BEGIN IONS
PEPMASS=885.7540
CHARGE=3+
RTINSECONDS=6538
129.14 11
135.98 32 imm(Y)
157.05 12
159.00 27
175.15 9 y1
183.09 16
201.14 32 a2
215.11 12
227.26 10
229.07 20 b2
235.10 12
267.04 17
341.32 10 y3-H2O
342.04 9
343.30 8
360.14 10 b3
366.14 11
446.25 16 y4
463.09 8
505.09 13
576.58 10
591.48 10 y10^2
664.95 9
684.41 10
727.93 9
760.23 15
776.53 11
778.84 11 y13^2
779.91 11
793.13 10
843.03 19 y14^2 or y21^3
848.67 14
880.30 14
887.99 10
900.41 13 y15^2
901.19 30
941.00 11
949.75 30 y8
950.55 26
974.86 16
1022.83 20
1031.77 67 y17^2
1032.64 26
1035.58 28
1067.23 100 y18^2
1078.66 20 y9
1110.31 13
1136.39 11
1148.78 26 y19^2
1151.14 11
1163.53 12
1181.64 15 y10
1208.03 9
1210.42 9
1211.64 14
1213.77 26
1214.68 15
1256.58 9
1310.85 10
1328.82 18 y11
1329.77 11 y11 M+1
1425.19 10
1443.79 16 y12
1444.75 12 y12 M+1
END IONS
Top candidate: EVMYAYVDQLDFCEKEFVSALR, confident, 99%
Mods: none
Calculated mass: 2654.2397 Da
Matched intensity: 46%
Cleavages seen: 13 of 21
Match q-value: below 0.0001
Species: Mus musculus
Neutral mass: 2654.240 Da
Residues whose order the peaks leave open: E1-V2, Y6-V7, D8-Q9, K15-V18, S19-L21

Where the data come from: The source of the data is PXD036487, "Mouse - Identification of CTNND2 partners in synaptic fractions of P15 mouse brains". Species: Mus musculus. The sample: strain: Swiss; material: brain synaptic membrane fraction; time: postnatal day 15. Proteolysis was carried out with trypsin. MS/MS on Orbitrap Fusion, fragmentation by HCD. Fragment masses are of low resolution, good to about 0.5 m/z.